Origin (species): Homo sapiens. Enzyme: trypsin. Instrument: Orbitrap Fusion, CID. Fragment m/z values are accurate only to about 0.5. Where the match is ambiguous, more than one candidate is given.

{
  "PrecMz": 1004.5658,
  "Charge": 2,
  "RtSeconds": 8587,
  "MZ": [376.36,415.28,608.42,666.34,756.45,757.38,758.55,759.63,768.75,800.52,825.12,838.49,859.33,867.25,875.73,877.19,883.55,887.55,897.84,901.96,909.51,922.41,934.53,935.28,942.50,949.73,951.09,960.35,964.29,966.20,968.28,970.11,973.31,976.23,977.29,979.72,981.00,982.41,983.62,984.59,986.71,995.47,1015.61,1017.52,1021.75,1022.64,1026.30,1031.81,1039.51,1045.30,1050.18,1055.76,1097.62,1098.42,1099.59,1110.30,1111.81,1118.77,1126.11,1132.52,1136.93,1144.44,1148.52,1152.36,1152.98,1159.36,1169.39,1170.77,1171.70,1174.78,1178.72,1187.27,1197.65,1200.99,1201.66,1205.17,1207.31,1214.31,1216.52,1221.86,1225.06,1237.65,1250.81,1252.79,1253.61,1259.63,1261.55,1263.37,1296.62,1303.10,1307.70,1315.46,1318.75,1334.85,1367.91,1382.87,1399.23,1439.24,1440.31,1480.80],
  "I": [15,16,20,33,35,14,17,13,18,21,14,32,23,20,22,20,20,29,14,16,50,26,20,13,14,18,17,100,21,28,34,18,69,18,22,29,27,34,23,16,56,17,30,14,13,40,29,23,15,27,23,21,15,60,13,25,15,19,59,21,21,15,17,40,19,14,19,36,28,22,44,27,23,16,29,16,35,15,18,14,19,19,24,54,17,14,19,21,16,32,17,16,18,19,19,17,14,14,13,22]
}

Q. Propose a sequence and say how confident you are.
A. [+229.1629]-QGIIDMVLATEMTK[+229.1629] (prob. 0.99)

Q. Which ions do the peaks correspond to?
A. 376.36 y1; 608.42 y3; 838.49 y5; 909.51 y6; 1022.64 y7; 1252.79 y9; 1367.91 y10; 1480.80 y11; 415.28 b2; 756.45 b5; 887.55 b6; 986.71 b7; 1170.77 b9; 1382.87 b11-H2O; 757.38 b5 13C; 1171.70 b9 13C; 1253.61 y9 13C

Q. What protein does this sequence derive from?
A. High affinity cAMP-specific and IBMX-insensitive 3',5'-cyclic phosphodiesterase 8A (PDE8A, O60658), residues 659 to 672.

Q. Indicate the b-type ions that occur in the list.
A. b2, b5, b6, b7 and b9.

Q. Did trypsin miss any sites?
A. Missed sites: 0.

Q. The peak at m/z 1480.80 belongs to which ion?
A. The signal at m/z 1480.80 is annotated y11: the last 11 residues (IDMVLATEMTK), charge 1+.